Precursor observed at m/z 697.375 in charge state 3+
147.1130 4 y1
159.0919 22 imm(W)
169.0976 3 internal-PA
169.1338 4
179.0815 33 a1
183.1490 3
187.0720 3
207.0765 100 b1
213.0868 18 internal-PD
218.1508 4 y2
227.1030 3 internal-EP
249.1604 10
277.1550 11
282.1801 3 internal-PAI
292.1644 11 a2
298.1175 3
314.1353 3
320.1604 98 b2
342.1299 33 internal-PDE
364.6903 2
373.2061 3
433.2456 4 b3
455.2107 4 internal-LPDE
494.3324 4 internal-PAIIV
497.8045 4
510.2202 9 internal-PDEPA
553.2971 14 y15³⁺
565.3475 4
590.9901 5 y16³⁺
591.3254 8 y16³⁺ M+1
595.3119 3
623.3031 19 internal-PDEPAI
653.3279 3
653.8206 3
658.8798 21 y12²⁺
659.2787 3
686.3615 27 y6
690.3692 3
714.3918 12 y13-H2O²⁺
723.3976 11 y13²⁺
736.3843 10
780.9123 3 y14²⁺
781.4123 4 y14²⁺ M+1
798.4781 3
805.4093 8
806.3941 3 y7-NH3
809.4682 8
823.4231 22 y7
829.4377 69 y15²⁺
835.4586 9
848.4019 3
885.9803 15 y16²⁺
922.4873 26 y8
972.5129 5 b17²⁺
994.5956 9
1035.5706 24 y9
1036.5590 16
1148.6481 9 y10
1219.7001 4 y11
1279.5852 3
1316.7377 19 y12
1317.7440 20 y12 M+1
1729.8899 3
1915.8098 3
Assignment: [+43.0058]-YILPDEPAIIVHPNWAAK (0.99)
Formula: C99H148N24O26 | Calculated mass: 2089.0997 Da | Explained intensity: 83% | Source protein: Cell division cycle and apoptosis regulator protein 1 (CCAR1, Q8IX12) | Residues whose order the peaks leave open: P13-A16

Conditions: The sample analysed here came from Homo sapiens. Sample conditions: strain: U2OS; treatment: hydroxyurea; time: 24 h; extract: His10-SUMO-2 conjugate purification (denaturing). Enzyme used for proteolysis: trypsin. Peptide fragmentation: HCD.